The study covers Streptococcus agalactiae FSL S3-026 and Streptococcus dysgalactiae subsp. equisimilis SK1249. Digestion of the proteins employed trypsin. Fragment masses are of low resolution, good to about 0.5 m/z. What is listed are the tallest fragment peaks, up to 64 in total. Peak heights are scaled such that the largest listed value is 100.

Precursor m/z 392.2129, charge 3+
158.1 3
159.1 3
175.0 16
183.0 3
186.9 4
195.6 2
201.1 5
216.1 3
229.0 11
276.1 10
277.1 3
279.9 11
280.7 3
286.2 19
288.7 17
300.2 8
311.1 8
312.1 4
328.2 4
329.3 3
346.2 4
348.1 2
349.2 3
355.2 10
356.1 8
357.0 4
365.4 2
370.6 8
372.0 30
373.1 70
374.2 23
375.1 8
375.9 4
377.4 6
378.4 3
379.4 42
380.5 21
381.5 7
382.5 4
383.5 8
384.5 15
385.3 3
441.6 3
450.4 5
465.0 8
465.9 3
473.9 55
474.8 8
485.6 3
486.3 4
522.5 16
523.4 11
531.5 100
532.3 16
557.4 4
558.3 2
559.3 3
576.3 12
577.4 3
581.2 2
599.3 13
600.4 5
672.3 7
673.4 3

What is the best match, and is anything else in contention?
LDKEIWNTR
How sure: 99%

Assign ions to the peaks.
y1-NH3 158.1
immonium W 159.1
y1 175.0
a2 201.1
b2 229.0
y2 276.1
y4²⁺ 288.7
y3-NH3 373.1
y3-NH3 iso1 374.2
y7²⁺ 473.9
b4 486.3
y8²⁺ 531.5
y4 576.3
y4 iso1 577.4
b5 599.3
b5 iso1 600.4

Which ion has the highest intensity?
At m/z 531.5 the ion is y8²⁺, which denotes the last 8 residues (DKEIWNTR), charge 2+.